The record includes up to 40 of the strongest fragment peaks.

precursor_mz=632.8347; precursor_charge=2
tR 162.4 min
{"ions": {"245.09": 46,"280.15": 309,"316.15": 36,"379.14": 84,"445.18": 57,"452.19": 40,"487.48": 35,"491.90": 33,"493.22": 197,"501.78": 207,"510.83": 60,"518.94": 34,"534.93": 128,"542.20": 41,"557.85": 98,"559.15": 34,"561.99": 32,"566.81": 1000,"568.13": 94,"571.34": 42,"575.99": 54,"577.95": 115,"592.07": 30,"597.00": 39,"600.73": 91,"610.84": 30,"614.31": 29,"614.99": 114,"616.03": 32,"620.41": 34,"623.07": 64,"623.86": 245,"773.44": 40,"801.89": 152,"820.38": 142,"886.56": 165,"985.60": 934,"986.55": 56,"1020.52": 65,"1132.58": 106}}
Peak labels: 280.15 (y2 +M[Oxidation]N); 379.14 (y3 +V); 571.34 (b3 +[TMT6plex]-VLE); 773.44 (b5 +SD); 886.56 (b6 +L); 985.60 (b7 +V); 1132.58 (b8 +M[Oxidation]); 623.86 (p-H2O^2); 986.55 (b7 13C)
Candidates, best first:
#1 [TMT6plex]-VLESDLVM[Oxidation]N [99%]
Mods: a TMT 6/10/11-plex tag on the N-terminus and oxidation on M8 | Precursor mass error: -2.8 ppm | Explained intensity: 39% | Species: Rattus norvegicus | Neutral mass: 1263.655 Da | Peptide ends: one end was not made by the enzyme

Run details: Species of origin: Rattus norvegicus. Sample conditions: strain: Han Wistar (RjHan:WI); time: 12 weeks on diet; diet: CDAA and CSAA animals mixed in one TMT plex. Peptides were generated by digestion with trypsin. Instrument = Orbitrap Fusion Lumos; fragmentation = CID. Fragment tolerance: 0.5 m/z.